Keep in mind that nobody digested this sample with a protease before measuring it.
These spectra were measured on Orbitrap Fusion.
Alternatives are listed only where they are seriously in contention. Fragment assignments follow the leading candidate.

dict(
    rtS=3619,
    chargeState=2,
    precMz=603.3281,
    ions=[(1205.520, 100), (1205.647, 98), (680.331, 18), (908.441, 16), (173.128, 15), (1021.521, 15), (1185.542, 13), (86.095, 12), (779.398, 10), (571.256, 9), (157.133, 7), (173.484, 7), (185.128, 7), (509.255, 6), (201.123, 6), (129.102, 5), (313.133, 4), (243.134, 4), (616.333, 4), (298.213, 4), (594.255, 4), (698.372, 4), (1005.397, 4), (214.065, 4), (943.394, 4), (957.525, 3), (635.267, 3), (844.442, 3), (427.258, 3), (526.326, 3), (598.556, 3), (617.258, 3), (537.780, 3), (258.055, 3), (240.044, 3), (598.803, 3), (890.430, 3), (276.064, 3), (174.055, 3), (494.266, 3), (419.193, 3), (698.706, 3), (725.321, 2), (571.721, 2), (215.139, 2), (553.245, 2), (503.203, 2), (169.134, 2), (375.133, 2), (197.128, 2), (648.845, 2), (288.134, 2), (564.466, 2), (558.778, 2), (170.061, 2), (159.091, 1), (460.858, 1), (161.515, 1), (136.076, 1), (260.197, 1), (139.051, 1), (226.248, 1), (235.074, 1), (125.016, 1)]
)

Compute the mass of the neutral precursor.
Taking the proton mass 1.00728 off the m/z and then multiplying by 2 gives 1204.642 Da.

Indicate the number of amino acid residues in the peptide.
Its length is 11 residues.

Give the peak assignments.
260.197 y2; 494.266 y4; 680.331 y6; 779.398 y7; 908.441 y8; 1021.521 y9; 185.128 b2; 298.213 b3; 427.258 b4; 526.326 b5; 537.780 b10²⁺; 616.333 y6-CH4SO; 844.442 y8-CH4SO; 890.430 y8-H2O; 957.525 y9-CH4SO; 157.133 a2; 1205.647 p; 86.095 Imm-L/I

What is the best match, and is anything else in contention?
- ALIEVGESM(+15.99)KL [99%]

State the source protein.
Endophilin-A3 (SH3GL3, Q99963), residues 113 to 123.

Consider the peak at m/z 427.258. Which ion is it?
m/z 427.258 = b4; the first 4 residues (ALIE), charge 1+.